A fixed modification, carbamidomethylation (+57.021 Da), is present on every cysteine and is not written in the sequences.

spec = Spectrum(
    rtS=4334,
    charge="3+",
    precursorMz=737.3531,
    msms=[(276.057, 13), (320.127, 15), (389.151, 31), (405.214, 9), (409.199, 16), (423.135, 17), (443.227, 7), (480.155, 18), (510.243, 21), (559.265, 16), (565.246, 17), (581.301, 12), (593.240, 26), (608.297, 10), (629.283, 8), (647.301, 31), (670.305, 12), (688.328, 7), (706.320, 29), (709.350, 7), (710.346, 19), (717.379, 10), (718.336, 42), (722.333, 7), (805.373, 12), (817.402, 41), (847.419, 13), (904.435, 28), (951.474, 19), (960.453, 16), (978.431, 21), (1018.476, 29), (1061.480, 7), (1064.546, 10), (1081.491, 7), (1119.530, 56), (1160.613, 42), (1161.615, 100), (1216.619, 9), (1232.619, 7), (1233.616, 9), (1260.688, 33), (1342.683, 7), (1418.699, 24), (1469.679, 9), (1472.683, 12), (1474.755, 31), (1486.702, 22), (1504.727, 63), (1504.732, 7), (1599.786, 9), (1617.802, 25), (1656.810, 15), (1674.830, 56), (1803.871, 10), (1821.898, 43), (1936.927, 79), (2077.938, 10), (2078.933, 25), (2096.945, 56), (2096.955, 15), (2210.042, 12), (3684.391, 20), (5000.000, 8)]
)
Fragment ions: y3 +MMK 409.199 | y4 +T 510.243 | y5 +H 647.301 | y6 +A 718.336 | y7 +V 817.402 | y8 +S 904.435 | y9 +N 1018.476 | y10 +T 1119.530 | y11 +L 1232.619 | y13²⁺ +GQ 709.350 | y14 +S 1504.727 | y15 +I 1617.802 | y16 +G 1674.830 | y17 +F 1821.898 | y18 +D 1936.927 | y19 +C 2096.955 | b3 +ICD 389.151 | b5 +FG 593.240 | b6 +I 706.320 | b9 +SGQ 978.431 | y5-H2O 629.283 | y11-NH3²⁺ 608.297 | y14-H2O 1486.702 | y15-H2O 1599.786 | y16-H2O 1656.810 | y17-H2O 1803.871 | y18-NH3²⁺ 960.453 | y19-H2O 2078.933 | a5 565.246 | precursor 2210.042 | int(DFG) 320.127 | int(FGIS) 405.214 | int(CDF) 423.135 | int(CDFG) 480.155 | y11 isotope 1233.616
Interpretation: ICDFGISGQLTNSVAHTMMK
Match confidence: 0.99
Modified residues: only the fixed ones; Calculated monoisotopic mass: 2209.0330 Da; Precursor error: +2.0 ppm; Backbone bonds with an ion: 16 of 19; Stretches of unproven order: G8-Q9, M18-K20

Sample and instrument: Species sampled: Adineta vaga. Proteolytic enzyme: trypsin. Acquisition instrument: timsTOF Pro.